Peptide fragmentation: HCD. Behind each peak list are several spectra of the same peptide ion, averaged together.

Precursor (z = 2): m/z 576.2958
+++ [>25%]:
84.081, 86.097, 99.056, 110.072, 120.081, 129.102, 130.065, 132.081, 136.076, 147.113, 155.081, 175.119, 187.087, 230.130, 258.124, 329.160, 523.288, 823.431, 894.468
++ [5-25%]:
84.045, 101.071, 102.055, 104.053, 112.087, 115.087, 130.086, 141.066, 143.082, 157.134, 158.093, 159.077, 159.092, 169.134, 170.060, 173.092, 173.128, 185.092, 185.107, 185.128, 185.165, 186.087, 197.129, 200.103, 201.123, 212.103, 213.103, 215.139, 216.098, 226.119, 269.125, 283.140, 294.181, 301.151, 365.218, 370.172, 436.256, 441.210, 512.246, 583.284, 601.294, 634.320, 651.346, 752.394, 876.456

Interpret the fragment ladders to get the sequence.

The neutral mass calculated from the precursor m/z 576.2958 and charge 2+ is 1150.577 Da.

y ladder (C-terminus first), start = water + proton (19.018):
y1 147.113: +128.095 = K
y2 294.181: +147.068 = F
y3 365.218: +71.037 = A
y4 436.256: +71.038 = A
y5 523.288: +87.032 = S
y6 651.346: +128.058 = Q
y7 752.394: +101.048 = T
y8 823.431: +71.037 = A
y9 894.468: +71.037 = A
MH+ - last y ion: 257.12 = a gap that could be A + W, or E + Q

b ladder as read from the N-terminus, with a proton (1.007) as the base:
b2 258.124: +257.117 = a gap that could be A + W, or E + Q
b3 329.160: +71.036 = A

Putting the steps together: [gap 257.117]AATQSAAFK. This is not a full sequence.

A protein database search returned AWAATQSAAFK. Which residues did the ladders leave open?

257.117 Da is AW, whose residues add up to 257.116.
Peptide mass: 1150.577 Da (calculated).

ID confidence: almost certain, 99%
Ion assignments:
- 147.11: y(1)
- 294.18: y(2)
- 365.22: y(3)
- 436.26: y(4)
- 523.29: y(5)
- 651.35: y(6)
- 752.39: y(7)
- 823.43: y(8)
- 894.47: y(9)
- 258.12: b(2)
- 329.16: b(3)
- 129.10: y(1)-18
- 130.09: y(1)-17
- 634.32: y(6)-17
- 876.46: y(9)-18
- 230.13: a(2)
- 115.09: internal AA-28
- 141.07: internal SA-18
- 143.08: internal AA
- 155.08: internal AT-18
- 159.08: internal SA
- 173.09: internal AT
- 216.10: internal QS
- 283.14: internal ATQ-18
- 301.15: internal ATQ
- 84.05: Q-17 immonium
- 84.08: K-17 immonium
- 101.07: Q immonium
- 120.08: F immonium
- 159.09: W immonium